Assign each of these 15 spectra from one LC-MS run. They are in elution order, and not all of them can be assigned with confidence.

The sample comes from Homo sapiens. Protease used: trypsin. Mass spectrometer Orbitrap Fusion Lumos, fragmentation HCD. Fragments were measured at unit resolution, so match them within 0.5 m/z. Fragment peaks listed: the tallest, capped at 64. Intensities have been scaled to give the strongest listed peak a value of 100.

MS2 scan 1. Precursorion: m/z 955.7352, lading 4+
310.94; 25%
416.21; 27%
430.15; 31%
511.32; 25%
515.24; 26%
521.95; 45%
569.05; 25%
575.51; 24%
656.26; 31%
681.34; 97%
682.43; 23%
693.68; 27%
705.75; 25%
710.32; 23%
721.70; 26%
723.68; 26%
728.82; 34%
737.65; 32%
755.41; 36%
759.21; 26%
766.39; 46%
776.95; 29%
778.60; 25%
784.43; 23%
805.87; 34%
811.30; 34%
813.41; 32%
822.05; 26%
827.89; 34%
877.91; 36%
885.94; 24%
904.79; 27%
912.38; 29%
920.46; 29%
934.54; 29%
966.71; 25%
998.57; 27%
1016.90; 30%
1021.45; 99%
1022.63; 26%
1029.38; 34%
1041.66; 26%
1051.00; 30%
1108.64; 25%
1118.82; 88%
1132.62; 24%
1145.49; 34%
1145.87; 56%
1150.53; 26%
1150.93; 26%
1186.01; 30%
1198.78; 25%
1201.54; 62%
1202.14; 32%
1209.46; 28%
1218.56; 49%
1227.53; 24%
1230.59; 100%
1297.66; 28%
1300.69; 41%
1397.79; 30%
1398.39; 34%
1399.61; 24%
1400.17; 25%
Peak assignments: y4 at 511.32, y7 at 811.30, y9 at 1021.45, y10²⁺ at 575.51, b13²⁺ at 755.41, b20²⁺ at 1051.00, b22²⁺ at 1145.49, b23²⁺ at 1201.54, b24²⁺ at 1230.59, b28²⁺ at 1400.17, y10-NH3 at 1132.62
Peptide matches:
  GDFFPPERPQQLPHGLGGIGMGLGPGGQPIDANHLNK as its M+1 isotope (50%)
  GDFFPPERPQQLPHGLGGIGMGLGPGGQ[Deamidated]PIDANHLNK (30%)
  other (20%)
Neutral mass: 3818.912 Da (M+1 peak)

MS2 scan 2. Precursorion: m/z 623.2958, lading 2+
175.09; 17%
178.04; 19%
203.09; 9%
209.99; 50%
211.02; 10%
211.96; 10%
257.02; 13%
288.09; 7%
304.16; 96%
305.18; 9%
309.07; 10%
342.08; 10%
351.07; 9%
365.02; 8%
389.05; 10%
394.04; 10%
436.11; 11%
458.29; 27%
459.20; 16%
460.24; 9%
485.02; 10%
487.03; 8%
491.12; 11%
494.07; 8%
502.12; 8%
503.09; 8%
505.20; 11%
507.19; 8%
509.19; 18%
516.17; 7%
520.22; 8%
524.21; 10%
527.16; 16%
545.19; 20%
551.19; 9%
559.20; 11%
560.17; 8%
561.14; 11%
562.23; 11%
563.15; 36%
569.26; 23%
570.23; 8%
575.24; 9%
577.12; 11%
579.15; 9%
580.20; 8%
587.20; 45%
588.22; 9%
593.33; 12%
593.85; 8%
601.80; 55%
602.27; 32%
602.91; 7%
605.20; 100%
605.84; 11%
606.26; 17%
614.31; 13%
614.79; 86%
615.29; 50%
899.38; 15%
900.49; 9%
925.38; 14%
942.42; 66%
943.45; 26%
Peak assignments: -
Peptide matches: no peptide assigned
Neutral mass: 1244.577 Da

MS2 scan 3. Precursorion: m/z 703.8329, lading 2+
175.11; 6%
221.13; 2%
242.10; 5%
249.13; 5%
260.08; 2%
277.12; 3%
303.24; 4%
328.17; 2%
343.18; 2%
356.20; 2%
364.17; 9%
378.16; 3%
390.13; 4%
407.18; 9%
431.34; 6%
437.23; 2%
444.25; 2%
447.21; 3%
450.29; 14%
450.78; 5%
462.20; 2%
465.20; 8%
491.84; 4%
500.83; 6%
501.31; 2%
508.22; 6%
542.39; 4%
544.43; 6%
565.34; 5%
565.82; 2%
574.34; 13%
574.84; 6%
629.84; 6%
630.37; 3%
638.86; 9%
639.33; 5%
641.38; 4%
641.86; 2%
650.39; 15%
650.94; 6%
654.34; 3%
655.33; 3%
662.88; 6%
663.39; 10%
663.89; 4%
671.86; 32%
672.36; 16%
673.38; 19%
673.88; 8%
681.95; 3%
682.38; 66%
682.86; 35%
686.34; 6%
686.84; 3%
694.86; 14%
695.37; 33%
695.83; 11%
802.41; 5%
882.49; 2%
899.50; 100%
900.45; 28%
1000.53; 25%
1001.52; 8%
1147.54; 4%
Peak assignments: y1 at 175.11, y2 at 303.24, y3 at 431.34, y4 at 544.43, y5 at 673.38, y6 at 802.41, y7 at 899.50, y7²⁺ at 450.29, y8 at 1000.53, y8²⁺ at 500.83, y9 at 1147.54, y9²⁺ at 574.34, y10²⁺ at 638.86, b2 at 260.08, b3 at 407.18, b4 at 508.22, y7-NH3 at 882.49, b2-H2O at 242.10, precursor-H2O²⁺ at 694.86, y7 iso1 at 900.45, y8 iso1 at 1001.52
Peptide matches:
  [Carbamyl]-SEM[Oxidation]TPEELQKR (85%)
  other (15%)
Modified residues: carbamylation on the N-terminus and oxidation on M3
Explained intensity: 45%
Bonds covered: 10 of 10
Protein: Small nuclear ribonucleoprotein Sm D2 (SNRPD2, P62316)
Taxon: Homo sapiens
Neutral mass: 1405.651 Da

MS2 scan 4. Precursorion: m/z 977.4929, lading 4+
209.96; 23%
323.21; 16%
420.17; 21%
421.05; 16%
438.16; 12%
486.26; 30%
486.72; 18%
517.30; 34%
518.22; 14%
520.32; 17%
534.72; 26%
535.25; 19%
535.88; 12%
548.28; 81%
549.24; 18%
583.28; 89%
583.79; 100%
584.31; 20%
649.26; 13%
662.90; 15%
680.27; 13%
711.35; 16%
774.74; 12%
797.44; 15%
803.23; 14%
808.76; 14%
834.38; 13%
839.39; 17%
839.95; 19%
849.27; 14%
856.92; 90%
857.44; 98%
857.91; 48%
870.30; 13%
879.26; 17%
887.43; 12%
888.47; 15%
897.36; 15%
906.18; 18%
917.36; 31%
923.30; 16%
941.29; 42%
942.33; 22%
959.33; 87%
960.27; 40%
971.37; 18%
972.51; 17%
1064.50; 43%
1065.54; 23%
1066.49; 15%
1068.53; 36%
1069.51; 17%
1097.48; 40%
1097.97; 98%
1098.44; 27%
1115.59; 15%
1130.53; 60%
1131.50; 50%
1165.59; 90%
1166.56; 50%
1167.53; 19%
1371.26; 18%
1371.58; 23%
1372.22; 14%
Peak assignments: y6 at 680.27, y9 at 971.37, y9²⁺ at 486.26, y10 at 1068.53, y11 at 1165.59, y11²⁺ at 583.28, y16²⁺ at 856.92, b6 at 649.26, b10 at 1130.53, b12²⁺ at 662.90, b15²⁺ at 839.39, b20²⁺ at 1097.97, b25²⁺ at 1371.58, b8²⁺ or y8²⁺ at 438.16, b13²⁺ or y13²⁺ at 711.35, y10 iso1 at 1069.51, b10 iso1 at 1131.50, y11 iso1 at 1166.56
Peptide matches:
  GSYNRAPQQQPPPQQPPPPQPPPQQPPPPPSYSPAR as its M+1 isotope (80%)
  other (20%)
Neutral mass: 3905.942 Da (M+1 peak)

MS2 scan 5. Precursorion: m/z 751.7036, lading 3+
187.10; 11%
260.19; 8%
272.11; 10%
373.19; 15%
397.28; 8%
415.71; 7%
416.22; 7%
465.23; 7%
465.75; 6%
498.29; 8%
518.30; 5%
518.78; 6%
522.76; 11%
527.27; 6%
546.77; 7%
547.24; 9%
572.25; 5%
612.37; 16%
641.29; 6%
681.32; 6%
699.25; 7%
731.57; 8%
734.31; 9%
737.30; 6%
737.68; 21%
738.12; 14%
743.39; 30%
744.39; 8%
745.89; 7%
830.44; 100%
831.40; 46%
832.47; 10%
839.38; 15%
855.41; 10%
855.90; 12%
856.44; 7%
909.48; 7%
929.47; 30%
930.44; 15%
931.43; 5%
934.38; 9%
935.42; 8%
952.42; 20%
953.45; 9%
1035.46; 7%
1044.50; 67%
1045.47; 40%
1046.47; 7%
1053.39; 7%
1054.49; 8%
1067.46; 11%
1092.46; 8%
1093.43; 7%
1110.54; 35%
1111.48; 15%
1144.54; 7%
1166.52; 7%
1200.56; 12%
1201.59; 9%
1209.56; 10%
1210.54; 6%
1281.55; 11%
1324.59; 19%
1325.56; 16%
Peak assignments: -
Peptide matches: unidentified
Neutral mass: 2252.089 Da

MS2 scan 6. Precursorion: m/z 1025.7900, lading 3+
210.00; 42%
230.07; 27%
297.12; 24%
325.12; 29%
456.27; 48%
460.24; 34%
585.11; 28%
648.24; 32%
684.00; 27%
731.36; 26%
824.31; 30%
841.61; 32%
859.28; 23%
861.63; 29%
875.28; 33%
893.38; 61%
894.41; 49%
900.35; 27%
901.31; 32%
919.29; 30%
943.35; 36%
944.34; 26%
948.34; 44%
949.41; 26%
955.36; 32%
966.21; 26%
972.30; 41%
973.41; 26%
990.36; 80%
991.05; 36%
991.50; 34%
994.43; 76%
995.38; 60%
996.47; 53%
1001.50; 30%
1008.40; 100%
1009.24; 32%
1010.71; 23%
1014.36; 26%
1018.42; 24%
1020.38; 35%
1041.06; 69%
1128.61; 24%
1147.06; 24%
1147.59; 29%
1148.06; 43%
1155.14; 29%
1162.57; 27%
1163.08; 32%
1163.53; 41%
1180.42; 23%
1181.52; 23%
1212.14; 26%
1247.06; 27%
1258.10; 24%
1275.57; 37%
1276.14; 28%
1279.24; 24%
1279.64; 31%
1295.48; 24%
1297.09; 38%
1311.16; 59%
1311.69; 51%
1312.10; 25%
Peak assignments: y4 at 460.24, y6 at 648.24, y9 at 893.38, y10 at 994.43, y12 at 1180.42, y21²⁺ at 1008.40, b9 at 859.28, b21²⁺ at 948.34, b23²⁺ at 1041.06, y12-H2O at 1162.57, a3 or b5²⁺ at 230.07, y10 iso1 at 995.38
Peptide matches:
  IGSSNM[Oxidation]GPVGSGISGGMGSMNSVTGGMGMGLDR as its M+1 isotope (25%)
  IGSSNMGPVGSGISGGMGSM[Oxidation]NSVTGGMGMGLDR as its M+1 isotope (20%)
  IGSSNMGPVGSGISGGM[Oxidation]GSMNSVTGGMGMGLDR as its M+1 isotope (15%)
  other (40%)
Neutral mass: 3074.348 Da (M+1 peak)

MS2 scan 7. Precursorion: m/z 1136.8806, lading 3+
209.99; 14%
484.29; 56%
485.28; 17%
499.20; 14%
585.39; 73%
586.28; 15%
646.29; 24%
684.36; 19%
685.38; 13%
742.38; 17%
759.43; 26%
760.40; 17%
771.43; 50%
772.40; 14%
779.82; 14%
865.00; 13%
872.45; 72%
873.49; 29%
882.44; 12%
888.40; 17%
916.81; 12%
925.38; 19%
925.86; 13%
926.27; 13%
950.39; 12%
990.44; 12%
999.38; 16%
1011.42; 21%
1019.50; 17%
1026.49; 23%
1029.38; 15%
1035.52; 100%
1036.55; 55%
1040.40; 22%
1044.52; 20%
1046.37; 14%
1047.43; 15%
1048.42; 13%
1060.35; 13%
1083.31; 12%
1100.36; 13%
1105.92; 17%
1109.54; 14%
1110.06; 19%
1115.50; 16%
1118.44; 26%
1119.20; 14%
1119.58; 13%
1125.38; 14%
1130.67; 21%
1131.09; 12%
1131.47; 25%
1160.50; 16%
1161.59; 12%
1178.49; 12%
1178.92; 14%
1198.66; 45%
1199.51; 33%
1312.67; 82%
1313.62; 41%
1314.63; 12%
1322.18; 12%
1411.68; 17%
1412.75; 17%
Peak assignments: y4 at 484.29, y5 at 585.39, y6 at 684.36, y7 at 771.43, y8 at 872.45, y9 at 1035.52, y10 at 1198.66, y11 at 1312.67, y12 at 1411.68, y13²⁺ at 779.82, b5 at 499.20, b6 at 646.29, b7 at 759.43, b8 at 888.40, b9 at 1019.50, b17²⁺ at 925.38, b18²⁺ at 999.38, b20²⁺ at 1105.92, b7-NH3 at 742.38, b10-H2O at 1115.50, precursor-H2O³⁺ at 1130.67, y4 iso1 at 485.28, y5 iso1 at 586.28, y7 iso1 at 772.40, y8 iso1 at 873.49, y9 iso1 at 1036.55, y10 iso1 at 1199.51, y11 iso1 at 1313.62
Peptide matches:
  GKNQAFIEMNTEEAANTM[Oxidation]VNYYTSVTPVLR as its M+1 isotope (80%)
  other (20%)
Neutral mass: 3407.620 Da (M+1 peak)

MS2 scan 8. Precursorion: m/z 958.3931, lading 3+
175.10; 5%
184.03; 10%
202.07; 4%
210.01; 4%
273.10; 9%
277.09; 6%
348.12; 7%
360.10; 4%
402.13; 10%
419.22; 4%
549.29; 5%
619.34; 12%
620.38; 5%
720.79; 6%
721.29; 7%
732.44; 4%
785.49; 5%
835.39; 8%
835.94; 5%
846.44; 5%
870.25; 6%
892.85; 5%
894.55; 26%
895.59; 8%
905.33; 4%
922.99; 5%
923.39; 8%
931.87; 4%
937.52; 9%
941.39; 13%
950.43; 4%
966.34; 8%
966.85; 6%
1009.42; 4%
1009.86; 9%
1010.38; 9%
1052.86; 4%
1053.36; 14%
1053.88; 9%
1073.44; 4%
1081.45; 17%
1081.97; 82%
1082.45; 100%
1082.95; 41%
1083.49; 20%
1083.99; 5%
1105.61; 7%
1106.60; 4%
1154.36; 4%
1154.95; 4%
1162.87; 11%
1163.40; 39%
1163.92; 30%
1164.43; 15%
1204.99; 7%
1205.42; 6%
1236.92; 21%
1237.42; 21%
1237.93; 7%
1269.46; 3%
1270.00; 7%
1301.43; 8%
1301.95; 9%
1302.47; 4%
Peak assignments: y1 at 175.10, y10²⁺ at 720.79, y15²⁺ at 1009.86, y16²⁺ at 1053.36, y17²⁺ at 1081.45, y18²⁺ at 1163.40, y19²⁺ at 1236.92, y20²⁺ at 1301.43, b2 at 202.07, b3 at 273.10, b4 at 402.13, b5 at 549.29, b11 at 1205.42, b2-H2O at 184.03
Peptide matches:
  [Carbamyl]-SAAEM[Oxidation]YGSSFDLDYDFQRDYYDR (35%)
  other (65%)
Neutral mass: 2872.157 Da

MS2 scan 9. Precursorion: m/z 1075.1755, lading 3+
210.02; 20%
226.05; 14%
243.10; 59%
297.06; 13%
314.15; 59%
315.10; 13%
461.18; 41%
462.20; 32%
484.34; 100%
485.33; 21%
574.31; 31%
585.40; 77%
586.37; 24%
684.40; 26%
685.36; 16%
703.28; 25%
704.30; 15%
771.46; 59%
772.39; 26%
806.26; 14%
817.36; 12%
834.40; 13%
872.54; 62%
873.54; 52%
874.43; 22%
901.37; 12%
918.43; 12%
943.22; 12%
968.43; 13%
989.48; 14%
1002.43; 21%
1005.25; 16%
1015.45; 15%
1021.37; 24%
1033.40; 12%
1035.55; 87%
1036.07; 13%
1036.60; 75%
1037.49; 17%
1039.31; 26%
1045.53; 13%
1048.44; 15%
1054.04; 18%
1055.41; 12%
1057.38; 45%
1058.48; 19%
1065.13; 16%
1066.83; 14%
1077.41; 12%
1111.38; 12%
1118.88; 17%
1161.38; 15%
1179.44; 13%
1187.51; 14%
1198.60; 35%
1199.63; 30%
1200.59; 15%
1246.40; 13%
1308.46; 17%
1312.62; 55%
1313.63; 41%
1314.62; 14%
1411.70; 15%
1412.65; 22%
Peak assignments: y4 at 484.34, y5 at 585.40, y6 at 684.40, y7 at 771.46, y8 at 872.54, y9 at 1035.55, y10 at 1198.60, y11 at 1312.62, y12 at 1411.70, b2 at 243.10, b3 at 314.15, b4 at 461.18, b5 at 574.31, b6 at 703.28, b7 at 834.40, b2-NH3 at 226.05, b3-NH3 at 297.06, b7-NH3 at 817.36, b10-NH3 at 1161.38, y4 iso1 at 485.33, y5 iso1 at 586.37, b6 iso1 at 704.30, y7 iso1 at 772.39, y10 iso1 at 1199.63, y11 iso1 at 1313.63
Peptide matches:
  NQAFIEMNTEEAANTM[Oxidation]VNYYTSVTPVLR as its M+1 isotope (75%)
  NQAFIEMN[Deamidated]TEEAANTM[Oxidation]VNYYTSVTPVLR (10%)
  other (15%)
Protein: Polypyrimidine tract-binding protein 1 (PTBP1, P26599)
Taxon: Homo sapiens
Neutral mass: 3222.505 Da (M+1 peak)

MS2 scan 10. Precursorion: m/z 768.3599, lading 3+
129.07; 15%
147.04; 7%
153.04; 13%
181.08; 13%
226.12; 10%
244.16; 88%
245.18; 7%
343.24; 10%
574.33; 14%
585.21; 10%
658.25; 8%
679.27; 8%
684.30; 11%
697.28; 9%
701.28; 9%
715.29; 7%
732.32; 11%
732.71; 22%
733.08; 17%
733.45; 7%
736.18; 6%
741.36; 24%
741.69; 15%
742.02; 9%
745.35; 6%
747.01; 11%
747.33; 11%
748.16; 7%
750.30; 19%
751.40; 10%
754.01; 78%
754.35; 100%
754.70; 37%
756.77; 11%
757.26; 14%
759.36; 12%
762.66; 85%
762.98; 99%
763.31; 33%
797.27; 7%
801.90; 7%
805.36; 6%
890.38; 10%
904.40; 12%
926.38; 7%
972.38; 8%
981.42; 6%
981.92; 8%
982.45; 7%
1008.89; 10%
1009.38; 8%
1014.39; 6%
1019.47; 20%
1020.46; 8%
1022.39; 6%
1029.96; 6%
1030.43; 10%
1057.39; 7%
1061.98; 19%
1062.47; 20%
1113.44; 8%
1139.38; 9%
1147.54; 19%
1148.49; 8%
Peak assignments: y1 at 147.04, y2 at 244.16, y3 at 343.24, y6 at 759.36, y7 at 890.38, y8 at 1019.47, y9 at 1147.54, y9²⁺ at 574.33, y12²⁺ at 745.35, y13²⁺ at 801.90, y16²⁺ at 981.92, y17²⁺ at 1062.47, b1 at 181.08, b5 at 701.28, b8 at 1057.39, b15²⁺ at 981.42, b16²⁺ at 1030.43, y1-H2O at 129.07, y2-H2O at 226.12, y6-H2O at 741.36, b4-NH3 at 585.21, b5-NH3 at 684.30, b6-NH3 at 797.27, b7-NH3 at 926.38, a1 at 153.04, precursor-H2O³⁺ at 762.66, y8 iso1 at 1020.46, y9 iso1 at 1148.49
Peptide matches:
  [Carbamyl]-HC[Carbamidomethyl]NM[Oxidation]VLENVKEMWTEVPK (85%)
  other (15%)
Modified residues: carbamylation on the N-terminus, carbamidomethylation on C2 and oxidation on M4
Explained intensity: 41%
Bonds covered: 12 of 17
Protein: Small nuclear ribonucleoprotein Sm D2 (SNRPD2, P62316)
Taxon: Homo sapiens
Neutral mass: 2302.058 Da

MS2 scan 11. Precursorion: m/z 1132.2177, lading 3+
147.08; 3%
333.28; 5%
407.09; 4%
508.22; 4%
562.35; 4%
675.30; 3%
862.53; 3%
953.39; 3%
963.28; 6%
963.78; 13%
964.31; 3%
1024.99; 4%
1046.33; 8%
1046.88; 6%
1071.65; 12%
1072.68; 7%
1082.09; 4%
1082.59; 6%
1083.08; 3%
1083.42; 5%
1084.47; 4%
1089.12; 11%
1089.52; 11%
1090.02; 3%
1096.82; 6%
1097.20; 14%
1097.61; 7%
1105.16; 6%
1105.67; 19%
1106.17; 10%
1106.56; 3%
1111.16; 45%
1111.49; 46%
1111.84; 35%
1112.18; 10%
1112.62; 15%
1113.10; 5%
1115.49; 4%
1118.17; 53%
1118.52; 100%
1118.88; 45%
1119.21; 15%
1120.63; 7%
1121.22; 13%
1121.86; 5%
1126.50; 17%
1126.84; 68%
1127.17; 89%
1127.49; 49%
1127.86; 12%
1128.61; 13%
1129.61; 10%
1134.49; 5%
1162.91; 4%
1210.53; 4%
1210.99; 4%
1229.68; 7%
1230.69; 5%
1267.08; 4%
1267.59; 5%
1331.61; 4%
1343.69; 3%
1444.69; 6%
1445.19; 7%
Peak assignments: y1 at 147.08, y3 at 333.28, y5 at 562.35, y6 at 675.30, y10 at 1071.65, y12 at 1229.68, y13 at 1343.69, y19²⁺ at 1082.09, y25³⁺ at 963.28, y28³⁺ at 1089.12, b3 at 407.09, b4 at 508.22, b20²⁺ at 1210.99, b21²⁺ at 1267.59, precursor-H2O³⁺ at 1126.50, y10 iso1 at 1072.68, y12 iso1 at 1230.69
Peptide matches:
  [Carbamyl]-SEM[Oxidation]TPEELQKREEEEFNTGPLSVLTQSVK (30%)
  other (70%)
Neutral mass: 3393.631 Da

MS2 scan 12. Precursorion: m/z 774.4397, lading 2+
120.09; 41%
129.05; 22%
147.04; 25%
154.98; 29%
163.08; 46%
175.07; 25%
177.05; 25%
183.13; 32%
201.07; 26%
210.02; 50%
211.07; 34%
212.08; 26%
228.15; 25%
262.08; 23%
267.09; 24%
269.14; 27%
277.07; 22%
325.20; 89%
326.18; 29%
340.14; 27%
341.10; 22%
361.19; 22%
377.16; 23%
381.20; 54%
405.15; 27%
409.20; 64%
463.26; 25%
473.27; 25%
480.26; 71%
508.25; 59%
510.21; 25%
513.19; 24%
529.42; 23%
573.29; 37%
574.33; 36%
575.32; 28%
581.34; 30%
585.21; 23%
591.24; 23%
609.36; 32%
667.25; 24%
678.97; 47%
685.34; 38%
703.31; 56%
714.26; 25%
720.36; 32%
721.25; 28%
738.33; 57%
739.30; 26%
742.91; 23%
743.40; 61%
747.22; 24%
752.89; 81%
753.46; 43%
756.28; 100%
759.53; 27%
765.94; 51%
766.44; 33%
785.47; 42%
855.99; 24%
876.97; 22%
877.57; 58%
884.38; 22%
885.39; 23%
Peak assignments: -
Peptide matches: no confident match
Neutral mass: 1546.865 Da

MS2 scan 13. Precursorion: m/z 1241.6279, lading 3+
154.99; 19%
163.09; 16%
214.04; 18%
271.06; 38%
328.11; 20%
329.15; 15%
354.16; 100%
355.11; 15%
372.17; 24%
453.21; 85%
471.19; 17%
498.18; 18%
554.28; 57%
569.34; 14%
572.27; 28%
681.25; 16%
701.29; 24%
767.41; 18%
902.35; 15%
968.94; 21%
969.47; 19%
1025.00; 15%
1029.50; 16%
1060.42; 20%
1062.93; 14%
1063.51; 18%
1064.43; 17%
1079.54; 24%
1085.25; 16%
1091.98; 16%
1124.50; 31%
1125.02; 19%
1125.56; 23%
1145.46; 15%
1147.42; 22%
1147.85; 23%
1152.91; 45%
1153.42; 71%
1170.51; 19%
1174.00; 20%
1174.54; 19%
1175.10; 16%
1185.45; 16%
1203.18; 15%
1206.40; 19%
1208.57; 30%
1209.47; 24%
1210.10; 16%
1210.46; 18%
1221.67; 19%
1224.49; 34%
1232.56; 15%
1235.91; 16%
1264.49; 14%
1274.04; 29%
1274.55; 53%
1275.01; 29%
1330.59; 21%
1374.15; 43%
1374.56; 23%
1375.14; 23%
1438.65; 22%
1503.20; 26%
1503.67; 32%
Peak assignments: y6 at 767.41, y8 at 1029.50, y16²⁺ at 968.94, y17²⁺ at 1025.00, y18²⁺ at 1060.42, y19²⁺ at 1124.50, y20²⁺ at 1174.00, y21²⁺ at 1210.10, y22²⁺ at 1274.55, y23²⁺ at 1330.59, y24²⁺ at 1374.15, y25²⁺ at 1438.65, y26²⁺ at 1503.20, y32³⁺ at 1208.57, b2 at 214.04, b3 at 271.06, b4 at 372.17, b5 at 471.19, b6 at 572.27, b10 at 1063.51, b20²⁺ at 1085.25, b22²⁺ at 1170.51, b4-H2O at 354.16, b5-H2O at 453.21, b6-H2O at 554.28, b7-H2O at 701.29, precursor-H2O³⁺ at 1235.91, b4-H2O iso1 at 355.11
Peptide matches:
  [Carbamyl]-GIGTVTFEQSIEAVQAISM[Oxidation]FNGQLLFDRPMHVK (85%)
  other (15%)
Modified residues: carbamylation on the N-terminus and oxidation on M19
Explained intensity: 51%
Bonds covered: 21 of 32
Protein: Heterogeneous nuclear ribonucleoprotein M (HNRNPM, P52272)
Taxon: Homo sapiens
Neutral mass: 3721.862 Da

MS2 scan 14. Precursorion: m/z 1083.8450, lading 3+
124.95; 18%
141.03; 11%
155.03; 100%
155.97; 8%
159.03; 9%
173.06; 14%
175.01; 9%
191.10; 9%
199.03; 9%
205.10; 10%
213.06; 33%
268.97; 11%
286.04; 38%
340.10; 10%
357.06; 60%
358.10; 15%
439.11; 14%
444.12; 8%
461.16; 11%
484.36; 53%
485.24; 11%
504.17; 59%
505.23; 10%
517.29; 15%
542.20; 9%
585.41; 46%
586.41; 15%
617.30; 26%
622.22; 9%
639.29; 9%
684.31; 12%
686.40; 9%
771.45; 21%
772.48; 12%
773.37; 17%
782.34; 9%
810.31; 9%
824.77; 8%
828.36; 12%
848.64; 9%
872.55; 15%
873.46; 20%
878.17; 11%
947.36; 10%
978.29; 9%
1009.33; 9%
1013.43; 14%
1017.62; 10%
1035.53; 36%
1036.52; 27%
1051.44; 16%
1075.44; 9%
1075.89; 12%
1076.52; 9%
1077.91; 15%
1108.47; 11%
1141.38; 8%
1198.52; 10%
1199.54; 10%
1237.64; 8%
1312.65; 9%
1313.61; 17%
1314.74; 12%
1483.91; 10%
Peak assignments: y1 at 175.01, y4 at 484.36, y5 at 585.41, y6 at 684.31, y7 at 771.45, y8 at 872.55, y9 at 1035.53, y10 at 1198.52, y11 at 1312.65, b2 at 286.04, b3 at 357.06, b4 at 504.17, b5 at 617.30, b19²⁺ at 1108.47, b2-NH3 at 268.97, b3-NH3 at 340.10, b9-NH3 at 1075.44, b18-H2O²⁺ or y9-H2O at 1017.62, precursor-H2O³⁺ at 1077.91, b3 iso1 at 358.10, y4 iso1 at 485.24, b4 iso1 at 505.23, y5 iso1 at 586.41, y7 iso1 at 772.48, y9 iso1 at 1036.52
Peptide matches:
  [Carbamyl]-NQAFIEMNTEEAANTMVNYYTSVTPVLR (40%)
  other (60%)
Neutral mass: 3248.513 Da

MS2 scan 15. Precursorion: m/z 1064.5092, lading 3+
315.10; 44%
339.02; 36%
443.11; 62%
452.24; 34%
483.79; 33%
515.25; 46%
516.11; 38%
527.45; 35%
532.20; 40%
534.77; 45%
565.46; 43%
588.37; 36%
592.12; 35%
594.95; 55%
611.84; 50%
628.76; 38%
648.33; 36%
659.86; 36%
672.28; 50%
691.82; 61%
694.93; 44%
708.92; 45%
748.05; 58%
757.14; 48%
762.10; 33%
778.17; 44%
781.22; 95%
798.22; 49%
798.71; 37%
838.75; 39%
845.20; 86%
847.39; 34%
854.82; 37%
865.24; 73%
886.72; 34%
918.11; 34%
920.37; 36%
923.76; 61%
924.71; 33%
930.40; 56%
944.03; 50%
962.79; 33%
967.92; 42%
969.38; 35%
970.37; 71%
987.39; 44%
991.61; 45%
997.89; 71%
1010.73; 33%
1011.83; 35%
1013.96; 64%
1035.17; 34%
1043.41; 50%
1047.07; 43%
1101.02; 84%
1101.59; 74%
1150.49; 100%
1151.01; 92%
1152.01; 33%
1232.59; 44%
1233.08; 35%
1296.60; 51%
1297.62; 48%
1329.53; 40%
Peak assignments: y9 at 991.61, y12 at 1232.59, y14²⁺ at 708.92, y18²⁺ at 930.40, y19²⁺ at 987.39, y22²⁺ at 1151.01, b16²⁺ at 923.76, b20²⁺ at 1101.02
Peptide matches:
  GYAFC[Carbamidomethyl]EYVDINVTDQAIAGLN[Deamidated]GMQLGDKK (60%)
  GYAFC[Carbamidomethyl]EYVDINVTDQAIAGLNGMQ[Deamidated]LGDKK (10%)
  other (30%)
Neutral mass: 3190.506 Da